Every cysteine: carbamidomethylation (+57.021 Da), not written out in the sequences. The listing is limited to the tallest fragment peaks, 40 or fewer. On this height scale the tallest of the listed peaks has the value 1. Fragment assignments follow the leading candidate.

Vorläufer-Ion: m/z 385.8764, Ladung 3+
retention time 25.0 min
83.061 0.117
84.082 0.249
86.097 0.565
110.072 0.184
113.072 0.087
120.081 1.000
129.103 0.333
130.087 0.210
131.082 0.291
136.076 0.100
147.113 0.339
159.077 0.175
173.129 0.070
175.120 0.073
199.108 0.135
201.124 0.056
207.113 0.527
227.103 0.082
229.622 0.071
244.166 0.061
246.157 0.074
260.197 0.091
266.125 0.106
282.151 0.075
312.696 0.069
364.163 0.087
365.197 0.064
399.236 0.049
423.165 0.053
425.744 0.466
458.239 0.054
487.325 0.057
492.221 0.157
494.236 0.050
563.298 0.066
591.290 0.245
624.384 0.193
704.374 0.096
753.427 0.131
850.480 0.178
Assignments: 147.113 = y1 +K, 260.197 = y2 +I, 487.325 = y4 +QV, 244.166 = y4++, 624.384 = y5 +H, 312.696 = y5++, 753.427 = y6 +E, 850.480 = y7 +P, 425.744 = y7++, 159.077 = b2 +AS, 129.103 = y1-H2O, 130.087 = y1-NH3, 131.082 = a2, 199.108 = internal-PE-CO, 227.103 = internal-PE, 266.125 = internal-HQ, 364.163 = internal-PEH, 365.197 = internal-HQV, 492.221 = internal-PEHQ, 494.236 = internal-EHQV, 591.290 = internal-PEHQV, 704.374 = internal-PEHQVI, 84.082 = imm K-NH3, 86.097 = imm L/I, 110.072 = imm H, 120.081 = imm F
Proposed peptide: ASFPEHQVIK
Assignment confidence: 99%
Theoretical neutral mass: 1154.6084 Da
Precursor error: -0.9 ppm
Bonds covered: 7 of 9
Protein: Acetyltransferase component of pyruvate dehydrogenase complex (FUG_LOCUS416559, A0A2H3GBH7)
Measured neutral mass: 1154.607 Da
Stretches of unproven order: A1-S2, Q7-V8

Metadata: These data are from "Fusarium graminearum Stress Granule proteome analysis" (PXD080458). Species: Fusarium graminearum. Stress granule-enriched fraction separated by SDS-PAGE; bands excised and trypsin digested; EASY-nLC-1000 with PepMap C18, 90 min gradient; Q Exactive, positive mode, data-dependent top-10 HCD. Recorded for this sample: extract: stress granule-enriched fraction. For digestion, trypsin was used. Note that the instrument was Q Exactive.